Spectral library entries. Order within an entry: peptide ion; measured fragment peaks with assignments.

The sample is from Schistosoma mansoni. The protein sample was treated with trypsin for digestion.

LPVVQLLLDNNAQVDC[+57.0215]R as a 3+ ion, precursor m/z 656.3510
[136.076 0.08]
[147.113 0.10]
[169.097 0.06]
[169.133 0.14] = internal-PV-28
[173.128 0.05]
[175.119 0.18] = y1
[183.113 0.06]
[183.149 0.21] = a2
[184.072 0.05]
[185.165 0.08]
[197.129 0.15] = internal-PV
[199.181 0.10]
[211.145 0.14] = b2
[212.066 0.04]
[213.161 0.05]
[215.139 0.04]
[229.118 0.06] = internal-LD
[235.119 0.09]
[238.288 0.04]
[242.151 0.05] = internal-QL
[258.145 0.06]
[261.157 0.05]
[296.198 0.08] = internal-PVV
[303.527 0.07]
[310.213 0.17] = b3
[327.094 0.04]
[335.149 1.00] = y2
[341.219 0.04] = internal-VQL
[343.160 0.04] = internal-LDN
[355.235 0.05] = internal-QLL
[392.421 0.19]
[392.451 0.10]
[398.694 0.04]
[409.281 0.08] = b4
[424.255 0.07] = internal-PVVQ
[450.178 0.32] = y3
[520.248 0.08]
[529.240 0.04]
[537.339 0.32] = b5
[549.245 0.35] = y4
[622.430 0.10] = a6
[634.291 0.08]
[650.424 0.67] = b6
[654.343 0.15]
[677.304 0.60] = y5
[735.510 0.06] = a7
[747.374 0.14]
[748.342 0.24] = y6
[758.350 0.05]
[763.507 0.19] = b7
[799.525 0.06]
[818.410 0.13]
[828.325 0.05]
[887.458 0.08]
[888.455 0.35]
[978.440 0.31]
[991.609 0.06] = b9
[1077.505 0.09]
[1098.590 0.10]
[1139.644 0.08]
[1323.579 0.07]
[1569.670 0.74]
[1569.916 0.27]
[1822.171 0.09]
Chance of being right: 0.99